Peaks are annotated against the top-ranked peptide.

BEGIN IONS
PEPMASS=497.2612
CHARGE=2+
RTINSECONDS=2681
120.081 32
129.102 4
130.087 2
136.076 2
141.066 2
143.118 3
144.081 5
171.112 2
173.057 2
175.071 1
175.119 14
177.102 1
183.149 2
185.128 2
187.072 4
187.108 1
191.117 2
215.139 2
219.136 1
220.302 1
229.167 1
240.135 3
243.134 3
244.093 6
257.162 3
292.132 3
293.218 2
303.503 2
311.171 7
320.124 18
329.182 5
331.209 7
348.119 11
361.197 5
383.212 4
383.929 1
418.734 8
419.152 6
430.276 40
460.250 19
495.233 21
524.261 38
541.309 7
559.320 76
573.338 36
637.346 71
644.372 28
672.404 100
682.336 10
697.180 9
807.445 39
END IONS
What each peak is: 175.119 = y1 +R, 361.197 = y2 +W, 524.261 = y3 +Y, 637.346 = y4 +I, 807.445 = y6 +GL, 187.072 = b2 +AD, 244.093 = b3 +G, 136.076 = imm. Y
First choice: ADGLIYWR
How sure: confident, 99%
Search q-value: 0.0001; Protein match: Fe-S metabolism associated domain-containing protein (CHLRE_06g309717v5, A0A2K3DRL8); Protein positions: 111-118; Observed mass: 992.508 Da; Order not shown by the fragments: A1-D2

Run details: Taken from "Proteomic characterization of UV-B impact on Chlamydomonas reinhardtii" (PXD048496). Sample organism: Chlamydomonas reinhardtii. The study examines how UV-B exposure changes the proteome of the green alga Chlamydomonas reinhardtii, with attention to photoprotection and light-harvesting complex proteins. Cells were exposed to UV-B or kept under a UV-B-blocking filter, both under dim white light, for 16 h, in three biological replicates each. Experimental condition: material: cells, membrane-enriched pellet; treatment: control (UV-B blocked); time: 16 h; medium: High Salt Medium. For digestion, trypsin was used. The instrument used was Q Exactive HF.